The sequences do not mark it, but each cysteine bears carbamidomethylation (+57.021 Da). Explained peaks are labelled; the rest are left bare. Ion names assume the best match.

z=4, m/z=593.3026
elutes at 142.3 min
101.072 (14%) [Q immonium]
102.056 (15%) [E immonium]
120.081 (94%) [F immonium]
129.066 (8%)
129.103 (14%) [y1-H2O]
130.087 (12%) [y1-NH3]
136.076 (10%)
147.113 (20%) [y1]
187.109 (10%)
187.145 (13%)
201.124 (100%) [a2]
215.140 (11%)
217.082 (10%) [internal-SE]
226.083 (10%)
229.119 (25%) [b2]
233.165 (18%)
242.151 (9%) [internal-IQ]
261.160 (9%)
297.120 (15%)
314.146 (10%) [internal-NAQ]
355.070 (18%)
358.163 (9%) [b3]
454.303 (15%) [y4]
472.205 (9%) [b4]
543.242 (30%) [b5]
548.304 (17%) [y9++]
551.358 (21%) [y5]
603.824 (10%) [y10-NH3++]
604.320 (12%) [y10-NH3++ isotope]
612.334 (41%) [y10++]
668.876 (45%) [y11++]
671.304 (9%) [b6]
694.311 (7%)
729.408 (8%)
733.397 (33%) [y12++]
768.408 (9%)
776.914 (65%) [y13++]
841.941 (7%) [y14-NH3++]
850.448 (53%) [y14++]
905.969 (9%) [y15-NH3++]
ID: DLENAQFSEIQMERQPPPLK
How sure: confident, 99%
Alternative assignments: none
Modifications: none; Elemental formula: C103H164N28O34S; Calculated mass: 2369.1685 Da; Mass error: +5.4 ppm; Precursor neutral mass: 2369.181 Da

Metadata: The sample was taken from Homo sapiens. Sample details: material: colorectal tissue, microdissected cells (FFPE); clinical group: adenoma. Enzymatic digestion was performed using trypsin. Fragmentation was carried out by HCD.